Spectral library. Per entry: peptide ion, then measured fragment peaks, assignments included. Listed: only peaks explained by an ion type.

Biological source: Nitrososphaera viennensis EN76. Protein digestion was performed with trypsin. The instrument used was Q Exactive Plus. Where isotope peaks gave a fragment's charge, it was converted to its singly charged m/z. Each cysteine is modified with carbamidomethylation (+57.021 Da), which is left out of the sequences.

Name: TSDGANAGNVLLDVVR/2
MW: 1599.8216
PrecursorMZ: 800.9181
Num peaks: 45
129.07 2 internal GA
158.09 2 y(1)-NH3
161.09 8 a(2)
171.08 7 b(2)-H2O
173.06 4 internal DG
175.12 18 y(1)
186.09 4 internal AN
189.09 9 b(2)
215.10 1 internal DV
243.11 4 internal GAN
244.09 6 internal DGA
257.16 2 y(2)-NH3
260.09 6 internal SDG
274.19 14 y(2)
286.10 11 b(3)-H2O
304.11 4 b(3)
314.15 3 internal GANA
331.12 3 internal SDGA
343.12 2 b(4)-H2O
358.14 5 internal DGAN
361.13 4 b(4)
373.26 21 y(3)
404.18 5 a(5)
414.16 10 b(5)-H2O
432.17 6 b(5)
488.28 21 y(4)
528.21 3 b(6)-H2O
529.19 8 b(6)-NH3
546.22 5 b(6)
599.24 2 b(7)-H2O
600.23 5 b(7)-NH3
601.37 26 y(5)
617.25 8 b(7)
714.45 45 y(6)
813.52 23 y(7)
887.39 3 b(10)
927.56 16 y(8)
967.56 3 y(9)-NH3
984.58 100 y(9)
1055.62 50 y(10)
1152.64 5 y(11)-NH3
1169.66 64 y(11)
1240.71 6 y(12)
1297.72 14 y(13)
1412.75 5 y(14)
Conf.: confident, 99%

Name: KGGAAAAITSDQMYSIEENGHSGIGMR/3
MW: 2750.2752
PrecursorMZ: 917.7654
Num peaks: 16
244.09 17 internal DQ
314.18 11 b(4)
363.18 57 y(3)
456.26 22 b(6)
527.29 35 b(7)
620.32 55 y(6)
640.38 100 b(8)
741.43 15 b(9)
814.40 14 y(8)
928.44 62 y(9)
1057.48 52 y(10)
1071.55 60 b(12)
1169.49 14 y(11)-NH3
1186.53 98 y(11)
1202.58 38 b(13)
1386.65 63 y(13)
Conf.: confident, 99%